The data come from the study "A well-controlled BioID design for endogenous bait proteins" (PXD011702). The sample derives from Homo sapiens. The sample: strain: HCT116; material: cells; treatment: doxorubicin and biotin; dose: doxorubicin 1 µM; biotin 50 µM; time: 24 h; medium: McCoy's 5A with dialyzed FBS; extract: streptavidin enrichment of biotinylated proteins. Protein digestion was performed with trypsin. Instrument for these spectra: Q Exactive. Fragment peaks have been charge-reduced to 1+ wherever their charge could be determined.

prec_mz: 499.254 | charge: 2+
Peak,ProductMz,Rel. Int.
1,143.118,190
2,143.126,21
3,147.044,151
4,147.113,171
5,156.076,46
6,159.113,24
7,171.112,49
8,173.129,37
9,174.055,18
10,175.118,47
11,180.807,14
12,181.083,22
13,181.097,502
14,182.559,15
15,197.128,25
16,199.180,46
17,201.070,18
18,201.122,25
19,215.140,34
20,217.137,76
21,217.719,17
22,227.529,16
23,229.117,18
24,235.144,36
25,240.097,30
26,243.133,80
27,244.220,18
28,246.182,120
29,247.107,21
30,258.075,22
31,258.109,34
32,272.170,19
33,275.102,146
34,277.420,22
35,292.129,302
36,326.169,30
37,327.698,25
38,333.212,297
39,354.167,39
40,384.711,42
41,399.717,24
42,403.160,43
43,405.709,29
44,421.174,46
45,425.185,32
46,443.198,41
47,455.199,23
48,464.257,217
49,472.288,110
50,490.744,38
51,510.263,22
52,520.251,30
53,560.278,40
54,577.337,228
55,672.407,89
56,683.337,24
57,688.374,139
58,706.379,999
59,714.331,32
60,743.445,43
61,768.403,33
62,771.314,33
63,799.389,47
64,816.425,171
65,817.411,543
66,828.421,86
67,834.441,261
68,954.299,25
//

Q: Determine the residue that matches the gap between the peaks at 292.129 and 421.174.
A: The distance between the peaks is 129.045, which fits the residue mass of glutamate (E), 129.043.

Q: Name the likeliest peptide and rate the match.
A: YQELMSVK [very high]

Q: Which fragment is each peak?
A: y6 at 706.38, y7-NH3 at 817.41, b2 at 292.13, y3 at 333.21, y7 at 834.44, y5 at 577.34, y4 at 464.26, y1 at 147.11, y7-H2O at 816.43, b2-NH3 at 275.10, y6-H2O at 688.37, y2 at 246.18, int(EL) at 243.13, b3 at 421.17, b3-H2O at 403.16, parent-NH3++ at 490.74, int(EL-CO) at 215.14, int(QE) at 258.11, int(QE-H2O) at 240.10

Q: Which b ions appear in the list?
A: b2 and b3.

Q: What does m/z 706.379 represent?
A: The ion y6 accounts for m/z 706.379: the last 6 residues (ELMSVK), charge 1+.

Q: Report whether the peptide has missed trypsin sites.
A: No missed sites.

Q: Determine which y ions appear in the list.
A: y1, y2, y3, y4, y5, y6 and y7.